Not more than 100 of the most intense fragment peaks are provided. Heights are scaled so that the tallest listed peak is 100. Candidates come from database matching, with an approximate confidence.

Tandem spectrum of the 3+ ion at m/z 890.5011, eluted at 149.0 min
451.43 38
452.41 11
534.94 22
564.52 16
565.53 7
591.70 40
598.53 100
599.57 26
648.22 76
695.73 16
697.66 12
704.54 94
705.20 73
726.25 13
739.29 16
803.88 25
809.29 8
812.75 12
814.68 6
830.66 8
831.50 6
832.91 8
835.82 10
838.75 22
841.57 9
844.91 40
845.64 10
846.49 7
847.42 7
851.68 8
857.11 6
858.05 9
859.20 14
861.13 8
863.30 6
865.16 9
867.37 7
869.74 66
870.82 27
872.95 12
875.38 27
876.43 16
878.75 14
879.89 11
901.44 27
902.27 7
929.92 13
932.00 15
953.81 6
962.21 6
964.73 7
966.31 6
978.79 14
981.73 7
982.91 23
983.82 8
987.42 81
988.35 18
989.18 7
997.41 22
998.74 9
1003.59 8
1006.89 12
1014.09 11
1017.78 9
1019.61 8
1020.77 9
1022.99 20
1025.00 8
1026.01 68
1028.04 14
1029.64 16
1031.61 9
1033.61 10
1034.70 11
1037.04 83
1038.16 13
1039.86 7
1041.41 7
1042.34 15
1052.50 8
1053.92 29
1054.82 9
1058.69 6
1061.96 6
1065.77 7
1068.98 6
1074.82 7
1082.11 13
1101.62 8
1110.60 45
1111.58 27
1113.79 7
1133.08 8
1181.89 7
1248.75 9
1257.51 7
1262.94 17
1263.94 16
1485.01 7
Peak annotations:
y(1) +K[TMTpro]	451.43
y(2) +F	598.53
y(3) +V	697.66
y(4) +D	812.75
y(5) +G	869.74
y(6) +I	982.91
y(8) +C[Trioxidation]E	1262.94
y(12)++	859.20
y(14)++ +K[TMTpro]D	1133.08
b(2) +[TMTpro]-TK[TMTpro]	838.75
b(3) +D	953.81
b(4)++ +D	534.94
b(5) +I	1181.89
b(5)++	591.70
b(6)++ +I	648.22
b(7)++ +I	704.54
b(9)++ +C[Trioxidation]E	844.91
b(10)++ +I	901.44
b(11)++ +G	929.92
b(12)++ +D	987.42
b(13)++ +V	1037.04
y(5)-H2O	851.68
y(6)-H2O	964.73
b(7)-H2O++	695.73
b(9)-H2O++	835.82
y(1) isotope	452.41
y(2) isotope	599.57
y(5) isotope	870.82
y(6) isotope	983.82
y(8) isotope	1263.94
Interpretation: [TMTpro]-TK[TMTpro]DDIIIC[Trioxidation]EIGDVFK[TMTpro] 90%
Modifications: a TMTpro tag on the N-terminus, a TMTpro tag on K2, trioxidation on C8 and a TMTpro tag on K15
Bonds covered: 13 of 14
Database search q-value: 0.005
From protein: Sorting and assembly machinery component 50 homolog (SAMM50, Q9Y512)
Residues: 58-72
Taxon: Homo sapiens
Order taken from the database: C8-E9

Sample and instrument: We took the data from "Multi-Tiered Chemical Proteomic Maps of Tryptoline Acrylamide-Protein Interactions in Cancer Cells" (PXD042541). The origin of the sample is Homo sapiens. Sample conditions: strain: Ramos; material: cells. Digestion was done with trypsin. MS/MS fragmentation: CID. Expect fragment mass errors of up to 0.5 m/z.